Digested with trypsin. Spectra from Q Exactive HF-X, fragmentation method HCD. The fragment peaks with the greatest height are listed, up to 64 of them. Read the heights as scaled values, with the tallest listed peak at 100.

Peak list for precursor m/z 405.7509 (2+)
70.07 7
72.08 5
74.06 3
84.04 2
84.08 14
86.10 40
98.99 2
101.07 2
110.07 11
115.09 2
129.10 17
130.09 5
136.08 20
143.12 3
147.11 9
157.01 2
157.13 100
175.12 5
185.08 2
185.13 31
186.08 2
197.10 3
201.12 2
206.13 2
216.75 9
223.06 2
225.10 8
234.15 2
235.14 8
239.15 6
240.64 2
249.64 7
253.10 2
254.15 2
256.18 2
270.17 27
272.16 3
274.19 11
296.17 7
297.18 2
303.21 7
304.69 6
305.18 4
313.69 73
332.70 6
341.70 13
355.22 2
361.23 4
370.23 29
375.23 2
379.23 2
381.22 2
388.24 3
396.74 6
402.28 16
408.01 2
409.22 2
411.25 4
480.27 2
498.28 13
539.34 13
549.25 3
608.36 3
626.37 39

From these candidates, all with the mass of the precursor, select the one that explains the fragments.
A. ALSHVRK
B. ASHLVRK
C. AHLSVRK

Candidate A.

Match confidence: 99%
Annotated peaks: 157.13 is a2, 313.69 is y5^2, 86.10 is immonium L/I, 626.37 is y5, 185.13 is b2, 370.23 is y6^2, 270.17 is y4^2, 129.10 is y1-H2O, 402.28 is y3, 84.08 is immonium K-NH3, 539.34 is y4, 110.07 is immonium H, 147.11 is y1, 225.10 is SH internal, 303.21 is y2, 396.74 is p-H2O^2, 304.69 is y5-H2O^2, 332.70 is b6^2, 130.09 is y1-NH3, 72.08 is immonium V, 361.23 is y6-H2O^2, 197.10 is SH-CO internal, 272.16 is b3, 256.18 is VR internal, 480.27 is SHVR internal, 201.12 is LS internal, 254.15 is b3-H2O, 381.22 is a4, 409.22 is b4